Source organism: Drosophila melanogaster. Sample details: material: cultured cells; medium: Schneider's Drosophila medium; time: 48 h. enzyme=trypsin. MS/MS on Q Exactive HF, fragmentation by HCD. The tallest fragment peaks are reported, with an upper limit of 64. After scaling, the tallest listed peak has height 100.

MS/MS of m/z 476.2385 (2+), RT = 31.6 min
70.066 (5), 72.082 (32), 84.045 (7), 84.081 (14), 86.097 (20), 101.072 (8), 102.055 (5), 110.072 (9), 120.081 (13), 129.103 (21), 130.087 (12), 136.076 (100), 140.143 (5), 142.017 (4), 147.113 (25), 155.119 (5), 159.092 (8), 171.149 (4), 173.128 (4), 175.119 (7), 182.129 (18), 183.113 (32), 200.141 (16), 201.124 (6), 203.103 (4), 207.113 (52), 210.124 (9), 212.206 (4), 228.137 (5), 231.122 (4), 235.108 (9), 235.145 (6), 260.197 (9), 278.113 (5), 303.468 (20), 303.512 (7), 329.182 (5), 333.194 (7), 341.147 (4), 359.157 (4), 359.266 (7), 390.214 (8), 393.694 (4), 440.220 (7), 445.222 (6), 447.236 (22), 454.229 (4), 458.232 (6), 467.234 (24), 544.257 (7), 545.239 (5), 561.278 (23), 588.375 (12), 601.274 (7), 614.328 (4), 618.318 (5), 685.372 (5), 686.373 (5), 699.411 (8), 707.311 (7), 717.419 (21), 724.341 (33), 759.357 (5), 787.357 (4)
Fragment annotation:
- 147.113: y1
- 333.194: y2
- 390.214: y3
- 447.236: y4
- 561.278: y5
- 724.341: y6
- 228.137: b2
- 129.103: y1-H2O
- 130.087: y1-NH3
- 707.311: y6-NH3
- 210.124: b2-H2O
- 544.257: b5-H2O
- 545.239: b5-NH3
- 601.274: b6-H2O
- 787.357: b7-H2O
- 101.072: a1
- 200.141: a2
- 467.234: precursor-H2O++
- 278.113: internal-YN
- 72.082: immonium V
- 84.045: immonium Q-NH3
- 84.081: immonium K-NH3
- 136.076: immonium Y
- 159.092: immonium W
Possible sequences:
1) QVYNGGWK [99%]
Formula: C44H62N12O12 | Explained intensity: 53% | Backbone bonds with an ion: 6 of 7